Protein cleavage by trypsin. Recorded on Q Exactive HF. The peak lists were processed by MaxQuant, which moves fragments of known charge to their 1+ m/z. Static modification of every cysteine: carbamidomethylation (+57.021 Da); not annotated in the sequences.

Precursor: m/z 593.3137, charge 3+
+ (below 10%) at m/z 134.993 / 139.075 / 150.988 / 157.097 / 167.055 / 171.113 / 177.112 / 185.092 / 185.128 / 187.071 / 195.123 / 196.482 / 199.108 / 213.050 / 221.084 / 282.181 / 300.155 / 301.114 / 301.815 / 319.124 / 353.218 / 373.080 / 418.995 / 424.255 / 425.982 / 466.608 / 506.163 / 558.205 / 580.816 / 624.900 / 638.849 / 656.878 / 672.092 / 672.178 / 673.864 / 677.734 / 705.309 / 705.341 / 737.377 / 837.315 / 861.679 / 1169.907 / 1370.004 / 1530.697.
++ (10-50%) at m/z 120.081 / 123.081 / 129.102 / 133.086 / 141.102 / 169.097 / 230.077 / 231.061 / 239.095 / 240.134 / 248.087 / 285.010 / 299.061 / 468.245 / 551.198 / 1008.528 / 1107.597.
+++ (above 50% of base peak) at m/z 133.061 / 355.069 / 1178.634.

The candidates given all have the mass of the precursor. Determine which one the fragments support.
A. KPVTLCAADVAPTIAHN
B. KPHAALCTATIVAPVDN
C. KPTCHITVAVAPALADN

KPTCHITVAVAPALADN, labeled C. The b and y ions that match come to 2 for A, 2 for B and 8 for C.

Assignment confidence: secure, 99%
Ions assigned: y1 (133.061), b11 (1178.634), b10 (1107.597), int AP (169.097), y2 (248.087), b9 (1008.528), y2-NH3 (231.061), y2-H2O (230.077), int PALAD (468.245), int APA (240.134), int AP-CO (141.102), int PAL (282.181), y3 (319.124), int LAD (300.155), int APAL (353.218), int AD (187.071), int PT (199.108), int AL (185.128), int VA (171.113), y3-H2O (301.114), b13^2 (673.864), b11-H2O^2 (580.816), b6 (737.377)